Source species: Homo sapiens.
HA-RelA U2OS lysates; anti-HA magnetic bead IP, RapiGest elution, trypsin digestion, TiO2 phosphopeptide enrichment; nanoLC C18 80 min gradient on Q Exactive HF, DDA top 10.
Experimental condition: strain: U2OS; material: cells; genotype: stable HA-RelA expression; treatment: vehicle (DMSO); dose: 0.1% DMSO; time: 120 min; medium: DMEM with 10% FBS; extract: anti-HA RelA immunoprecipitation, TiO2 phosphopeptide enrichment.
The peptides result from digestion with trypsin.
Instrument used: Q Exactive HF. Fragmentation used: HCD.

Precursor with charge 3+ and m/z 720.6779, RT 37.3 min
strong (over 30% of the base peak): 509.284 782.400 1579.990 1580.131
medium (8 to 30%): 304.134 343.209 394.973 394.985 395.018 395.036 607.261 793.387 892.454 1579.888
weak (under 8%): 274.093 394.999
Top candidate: VDSPSHGLVTSSLC[+57.0215]IPS[+79.9663]PAR
Confidence in the match: fairly high, 90%
Precursor error: +1.7 ppm
Matched intensity: 62%
Backbone bonds with an ion: 4 of 19
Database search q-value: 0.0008
Order not shown by the fragments: V1-L8, T10-I15, P16-S17, P18-R20
Peak annotations:
- y5++, 304.134
- y3, 343.209
- y5-H3PO4, 509.284
- y5, 607.261
- y7-H3PO4, 782.400
- b8, 793.387
- b9, 892.454